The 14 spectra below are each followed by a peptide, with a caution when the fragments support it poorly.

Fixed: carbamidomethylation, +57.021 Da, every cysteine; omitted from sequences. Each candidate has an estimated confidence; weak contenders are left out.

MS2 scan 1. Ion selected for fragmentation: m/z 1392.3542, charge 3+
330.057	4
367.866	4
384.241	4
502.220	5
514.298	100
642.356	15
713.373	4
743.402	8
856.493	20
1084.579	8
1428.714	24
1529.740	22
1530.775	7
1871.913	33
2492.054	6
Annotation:
mz,ion
502.220,b5
514.298,y4
642.356,y5
743.402,y6
856.493,y7
1084.579,y9
1428.714,y13
1529.740,y14
1530.775,y29-H2O(2+)
1871.913,y18
Proposed peptides: {"TNANTPSLPNSSAISATTLYWLGADVTGGDDDILTQPEIR": "60%", "another sequence or form": "40%"}
Measured neutral mass: 4174.041 Da

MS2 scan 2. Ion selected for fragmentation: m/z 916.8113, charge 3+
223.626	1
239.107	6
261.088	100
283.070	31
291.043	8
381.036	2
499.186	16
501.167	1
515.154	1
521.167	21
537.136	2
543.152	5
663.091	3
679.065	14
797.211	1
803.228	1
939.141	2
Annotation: none made
Proposed peptides: none found
Measured neutral mass: 2747.412 Da

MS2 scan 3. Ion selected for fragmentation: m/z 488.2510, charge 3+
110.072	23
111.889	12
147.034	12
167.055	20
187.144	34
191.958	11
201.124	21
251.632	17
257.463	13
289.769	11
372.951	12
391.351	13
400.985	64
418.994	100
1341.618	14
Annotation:
mz,ion
187.144,y3(2+)
Proposed peptides: {"DDNDSGSSLKALLK": "25%", "another sequence or form": "75%"}
Measured neutral mass: 1461.731 Da

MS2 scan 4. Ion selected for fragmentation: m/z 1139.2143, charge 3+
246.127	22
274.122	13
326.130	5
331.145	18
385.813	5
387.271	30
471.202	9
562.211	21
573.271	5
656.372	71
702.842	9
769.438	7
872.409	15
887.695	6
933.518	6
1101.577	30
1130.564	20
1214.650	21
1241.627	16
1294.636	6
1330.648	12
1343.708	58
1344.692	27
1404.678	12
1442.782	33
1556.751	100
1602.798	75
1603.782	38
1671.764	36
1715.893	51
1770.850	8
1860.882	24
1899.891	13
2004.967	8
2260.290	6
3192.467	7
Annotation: none made
Proposed peptides: unassigned
Measured neutral mass: 3414.621 Da

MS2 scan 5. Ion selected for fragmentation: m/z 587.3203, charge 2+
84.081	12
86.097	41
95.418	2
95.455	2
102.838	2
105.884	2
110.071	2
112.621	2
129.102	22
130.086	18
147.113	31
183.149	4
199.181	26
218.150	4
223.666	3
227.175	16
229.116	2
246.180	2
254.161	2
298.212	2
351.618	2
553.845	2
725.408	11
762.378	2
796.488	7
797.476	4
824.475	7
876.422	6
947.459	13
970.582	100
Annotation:
mz,ion
84.081,immonium K-NH3
86.097,immonium L/I
129.102,y1-H2O
130.086,y1-NH3
147.113,y1
199.181,a2
218.150,y2
227.175,b2
229.116,int DL
298.212,b3
762.378,y7
876.422,y9
947.459,y10
Proposed peptides: {"LLAGGCGDLVAK": "75%", "another sequence or form": "25%"}
Measured neutral mass: 1172.626 Da

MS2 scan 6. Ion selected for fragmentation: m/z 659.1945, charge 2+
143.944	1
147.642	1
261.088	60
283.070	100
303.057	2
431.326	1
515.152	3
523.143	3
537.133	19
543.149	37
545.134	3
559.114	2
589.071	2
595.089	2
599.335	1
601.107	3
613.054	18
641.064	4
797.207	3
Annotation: none made
Proposed peptides: not identified
Measured neutral mass: 1316.374 Da

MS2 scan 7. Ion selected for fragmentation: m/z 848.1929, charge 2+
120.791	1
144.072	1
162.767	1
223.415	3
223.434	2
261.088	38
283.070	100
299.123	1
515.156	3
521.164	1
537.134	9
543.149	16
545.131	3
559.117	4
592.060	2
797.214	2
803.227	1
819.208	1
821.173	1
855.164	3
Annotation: none made
Proposed peptides: not identified
Measured neutral mass: 1694.371 Da

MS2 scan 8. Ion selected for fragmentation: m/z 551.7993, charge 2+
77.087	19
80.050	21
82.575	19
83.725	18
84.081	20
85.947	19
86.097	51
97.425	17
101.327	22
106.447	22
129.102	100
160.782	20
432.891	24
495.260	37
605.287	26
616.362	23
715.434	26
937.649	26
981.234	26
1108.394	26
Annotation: none made
Proposed peptides: no peptide assigned
Measured neutral mass: 1101.584 Da

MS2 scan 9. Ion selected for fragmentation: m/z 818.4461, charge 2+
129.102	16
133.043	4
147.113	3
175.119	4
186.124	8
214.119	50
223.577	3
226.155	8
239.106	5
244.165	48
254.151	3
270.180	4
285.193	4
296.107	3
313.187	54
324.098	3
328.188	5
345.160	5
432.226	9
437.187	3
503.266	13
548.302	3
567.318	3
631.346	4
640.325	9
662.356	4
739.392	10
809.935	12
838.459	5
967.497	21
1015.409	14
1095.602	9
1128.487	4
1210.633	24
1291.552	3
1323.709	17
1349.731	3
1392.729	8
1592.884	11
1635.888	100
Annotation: none made
Proposed peptides: no peptide assigned
Measured neutral mass: 1634.878 Da

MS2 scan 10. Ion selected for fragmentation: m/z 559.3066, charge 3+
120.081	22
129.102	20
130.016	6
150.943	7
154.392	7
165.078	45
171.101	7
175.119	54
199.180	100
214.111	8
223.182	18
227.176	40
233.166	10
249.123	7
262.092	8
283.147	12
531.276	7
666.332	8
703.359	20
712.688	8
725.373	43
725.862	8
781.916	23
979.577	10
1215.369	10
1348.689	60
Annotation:
mz,ion
120.081,immonium F
175.119,y1
199.180,a2
227.176,b2
666.332,y10-NH3(2+)
725.373,y11(2+)
781.916,y12(2+)
1348.689,y10
Proposed peptides: {"ILTPNFVWRYPNR": "85%", "another sequence or form": "15%"}
Calculated mass: 1674.8994 Da; Mass error: -0.9 ppm; Matched intensity: 62%; Cleavages seen: 4 of 12; Measured neutral mass: 1674.898 Da

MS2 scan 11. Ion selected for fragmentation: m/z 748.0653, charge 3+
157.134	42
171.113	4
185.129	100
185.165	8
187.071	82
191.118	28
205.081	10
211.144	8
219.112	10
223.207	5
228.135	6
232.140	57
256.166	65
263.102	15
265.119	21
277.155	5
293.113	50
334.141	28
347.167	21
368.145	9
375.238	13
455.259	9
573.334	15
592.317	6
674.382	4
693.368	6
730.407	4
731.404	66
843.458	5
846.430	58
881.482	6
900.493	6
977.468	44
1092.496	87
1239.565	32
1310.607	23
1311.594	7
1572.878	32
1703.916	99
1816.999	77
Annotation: none made
Proposed peptides: unidentified
Measured neutral mass: 2241.174 Da

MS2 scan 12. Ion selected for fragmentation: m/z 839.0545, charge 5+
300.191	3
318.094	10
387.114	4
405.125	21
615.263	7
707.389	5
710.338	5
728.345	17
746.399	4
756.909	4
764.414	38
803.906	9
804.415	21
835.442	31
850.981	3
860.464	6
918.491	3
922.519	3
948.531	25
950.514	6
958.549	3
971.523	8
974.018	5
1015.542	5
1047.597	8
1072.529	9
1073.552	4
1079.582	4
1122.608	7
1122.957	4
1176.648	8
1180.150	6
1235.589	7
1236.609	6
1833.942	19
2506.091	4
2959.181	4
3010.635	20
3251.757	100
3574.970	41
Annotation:
mz,ion
707.389,y6
746.399,y14(2+)
764.414,y7
803.906,y15(2+)
835.442,y8
850.981,b15-NH3(2+)
860.464,y16(2+)
948.531,y9
958.549,b17(2+)
974.018,y18(2+)
1047.597,y10
1072.529,b10
1176.648,y11
1235.589,b11
1833.942,y17
Proposed peptides: {"GDLPFKDIEGYLIKKPTVTELNIDDTVEVIAGPFKGMK": "90%"}
Calculated mass: 4190.2225 Da; Mass error: +3.2 ppm; Matched intensity: 36%; Cleavages seen: 14 of 37; Measured neutral mass: 4190.236 Da

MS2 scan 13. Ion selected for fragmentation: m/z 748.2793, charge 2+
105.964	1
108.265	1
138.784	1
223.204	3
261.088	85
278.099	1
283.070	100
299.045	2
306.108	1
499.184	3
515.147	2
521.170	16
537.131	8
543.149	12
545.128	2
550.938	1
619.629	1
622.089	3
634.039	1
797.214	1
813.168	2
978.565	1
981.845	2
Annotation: none made
Proposed peptides: unidentified
Measured neutral mass: 1494.544 Da

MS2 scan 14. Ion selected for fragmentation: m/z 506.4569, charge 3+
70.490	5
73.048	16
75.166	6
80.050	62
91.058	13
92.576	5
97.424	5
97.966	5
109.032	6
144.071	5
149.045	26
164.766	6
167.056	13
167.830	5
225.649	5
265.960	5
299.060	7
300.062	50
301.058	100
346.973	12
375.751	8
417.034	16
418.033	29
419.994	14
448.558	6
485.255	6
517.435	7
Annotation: none made
Proposed peptides: no confident match
Measured neutral mass: 1516.349 Da

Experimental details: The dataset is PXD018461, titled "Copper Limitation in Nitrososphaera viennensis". The sample comes from Nitrososphaera viennensis EN76. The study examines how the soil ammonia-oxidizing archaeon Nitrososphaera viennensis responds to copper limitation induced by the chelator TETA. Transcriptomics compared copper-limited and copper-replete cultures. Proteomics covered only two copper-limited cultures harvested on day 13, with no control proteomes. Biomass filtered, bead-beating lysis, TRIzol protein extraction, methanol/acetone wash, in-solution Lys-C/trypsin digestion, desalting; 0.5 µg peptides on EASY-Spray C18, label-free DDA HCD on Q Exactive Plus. The proteins were cleaved with trypsin. Measurements were performed with Q Exactive Plus as the instrument. Charge deconvolution was applied to those fragments whose charge was readable.